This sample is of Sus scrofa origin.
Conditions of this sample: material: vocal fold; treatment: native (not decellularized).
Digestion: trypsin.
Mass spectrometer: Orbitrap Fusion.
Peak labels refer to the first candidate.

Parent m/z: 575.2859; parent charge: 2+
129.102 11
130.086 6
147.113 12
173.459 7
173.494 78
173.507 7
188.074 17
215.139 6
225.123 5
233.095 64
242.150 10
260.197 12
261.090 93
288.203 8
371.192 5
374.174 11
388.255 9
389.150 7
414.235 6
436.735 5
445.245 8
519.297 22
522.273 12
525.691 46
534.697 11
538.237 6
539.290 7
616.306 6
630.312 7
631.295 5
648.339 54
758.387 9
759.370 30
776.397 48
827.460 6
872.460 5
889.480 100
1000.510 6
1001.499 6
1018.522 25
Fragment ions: 147.113 [y1]; 260.197 [y2]; 388.255 [y3]; 519.297 [y4]; 648.339 [y5]; 776.397 [y6]; 889.480 [y7]; 445.245 [y7++]; 1018.522 [y8]; 261.090 [b2]; 374.174 [b3]; 129.102 [y1-H2O]; 130.086 [y1-NH3]; 758.387 [y6-H2O]; 759.370 [y6-NH3]; 872.460 [y7-NH3]; 436.735 [y7-NH3++]; 1000.510 [y8-H2O]; 1001.499 [y8-NH3]; 233.095 [a2]; 242.150 [int IQ]; 371.192 [int EIQ]; 389.150 [int QEM]
Best match: MEIQEMQLK (0.50) or MELQEMQLK (0.50)
Mass alone cannot separate the I and L versions.